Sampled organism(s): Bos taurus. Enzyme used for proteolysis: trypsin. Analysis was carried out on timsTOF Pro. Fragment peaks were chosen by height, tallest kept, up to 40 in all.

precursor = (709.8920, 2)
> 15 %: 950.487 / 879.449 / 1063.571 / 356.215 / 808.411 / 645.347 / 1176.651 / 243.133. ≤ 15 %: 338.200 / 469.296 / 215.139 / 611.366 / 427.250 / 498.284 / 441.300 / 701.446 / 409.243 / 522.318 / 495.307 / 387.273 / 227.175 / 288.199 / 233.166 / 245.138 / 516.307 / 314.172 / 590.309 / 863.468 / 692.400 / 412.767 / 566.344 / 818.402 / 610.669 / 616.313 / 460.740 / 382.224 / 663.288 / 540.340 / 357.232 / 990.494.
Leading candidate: LELLAAYEEVIR
Conf.: firm
PTMs: none
Calculated monoisotopic mass: 1417.7817 Da
Matched intensity: 84%
Bonds covered: 9 of 11
Protein match: Drebrin (DBN1, A0A3S5ZP47)
Position in protein: 11-22
Taxon: Bos taurus
Explained peaks: 288.20 [y_2], 387.27 [y_3], 516.31 [y_4], 645.35 [y_5], 808.41 [y_6], 879.45 [y_7], 950.49 [y_8], 1063.57 [y_9], 1176.65 [y_10], 243.13 [b_2], 356.22 [b_3], 469.30 [b_4], 540.34 [b_5], 611.37 [b_6], 338.20 [b_3-H2O], 522.32 [b_5-H2O], 215.14 [a_2], 441.30 [a_4], 227.18 [LL internal], 427.25 [ELLA internal]